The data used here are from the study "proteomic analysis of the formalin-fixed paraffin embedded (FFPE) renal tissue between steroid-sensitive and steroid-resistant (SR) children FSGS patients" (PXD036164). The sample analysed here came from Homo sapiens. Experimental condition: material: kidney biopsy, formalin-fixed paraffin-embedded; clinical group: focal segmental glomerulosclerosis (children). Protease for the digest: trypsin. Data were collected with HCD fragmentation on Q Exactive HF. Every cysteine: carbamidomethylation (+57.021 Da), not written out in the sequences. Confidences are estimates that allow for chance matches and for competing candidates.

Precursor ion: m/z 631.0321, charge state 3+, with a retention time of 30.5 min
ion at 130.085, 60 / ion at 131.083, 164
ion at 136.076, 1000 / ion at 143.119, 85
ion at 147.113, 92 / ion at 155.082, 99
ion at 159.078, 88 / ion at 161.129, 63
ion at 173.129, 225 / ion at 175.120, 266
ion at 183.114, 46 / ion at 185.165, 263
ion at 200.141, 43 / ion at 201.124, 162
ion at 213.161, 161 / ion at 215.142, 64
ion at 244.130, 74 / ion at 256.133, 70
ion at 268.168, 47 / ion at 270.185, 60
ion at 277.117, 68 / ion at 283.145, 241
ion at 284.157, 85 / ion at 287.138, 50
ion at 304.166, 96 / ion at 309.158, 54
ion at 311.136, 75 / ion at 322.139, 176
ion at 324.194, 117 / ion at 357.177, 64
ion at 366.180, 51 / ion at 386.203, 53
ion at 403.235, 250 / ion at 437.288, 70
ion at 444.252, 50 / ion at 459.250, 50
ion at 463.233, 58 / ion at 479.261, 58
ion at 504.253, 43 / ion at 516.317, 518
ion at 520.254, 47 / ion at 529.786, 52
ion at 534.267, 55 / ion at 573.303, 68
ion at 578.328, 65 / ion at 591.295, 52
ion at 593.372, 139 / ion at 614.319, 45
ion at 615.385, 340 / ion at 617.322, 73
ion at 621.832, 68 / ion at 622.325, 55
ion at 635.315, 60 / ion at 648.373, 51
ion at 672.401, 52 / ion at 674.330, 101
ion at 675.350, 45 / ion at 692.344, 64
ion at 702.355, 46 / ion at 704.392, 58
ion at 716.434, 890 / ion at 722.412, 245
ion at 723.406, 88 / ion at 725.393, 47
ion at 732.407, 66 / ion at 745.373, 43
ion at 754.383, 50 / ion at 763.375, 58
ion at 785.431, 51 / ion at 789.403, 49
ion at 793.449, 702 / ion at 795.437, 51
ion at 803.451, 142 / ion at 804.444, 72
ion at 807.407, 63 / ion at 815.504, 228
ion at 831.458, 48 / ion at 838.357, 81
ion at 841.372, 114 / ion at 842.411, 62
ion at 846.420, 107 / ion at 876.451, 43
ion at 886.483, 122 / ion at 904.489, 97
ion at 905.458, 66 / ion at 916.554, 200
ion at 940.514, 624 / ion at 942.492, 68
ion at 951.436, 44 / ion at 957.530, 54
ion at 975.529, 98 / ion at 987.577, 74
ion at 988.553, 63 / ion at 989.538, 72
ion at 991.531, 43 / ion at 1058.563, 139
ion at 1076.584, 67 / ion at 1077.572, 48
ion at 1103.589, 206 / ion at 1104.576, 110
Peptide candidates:
  LVGPGPGPGATATVTVLVER (confident, 99%)
Elemental formula: C84H143N23O26
Bonds covered: 14 of 19
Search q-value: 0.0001
From protein: Cadherin-16 (CDH16, O75309)
Taxon: Homo sapiens
Neutral mass: 1890.074 Da
Peak assignments: 175.120 (y1), 185.165 (a2), 213.161 (b2), 244.130 (internal ATA), 270.185 (b3), 287.138 (y2-NH3), 304.166 (y2), 309.158 (internal GPGP), 386.203 (y3-NH3), 403.235 (y3), 463.233 (internal PGPGPG), 516.317 (y4), 578.328 (b7), 615.385 (y5), 648.373 (y13-H2O++), 716.434 (y6), 732.407 (b9), 785.431 (b10-H2O), 803.451 (b10), 815.504 (y7), 831.458 (y18-NH3++), 886.483 (b11-H2O), 904.489 (b11), 916.554 (y8), 957.530 (b12-H2O), 975.529 (b12), 987.577 (y9), 1058.563 (b13-H2O), 1076.584 (b13)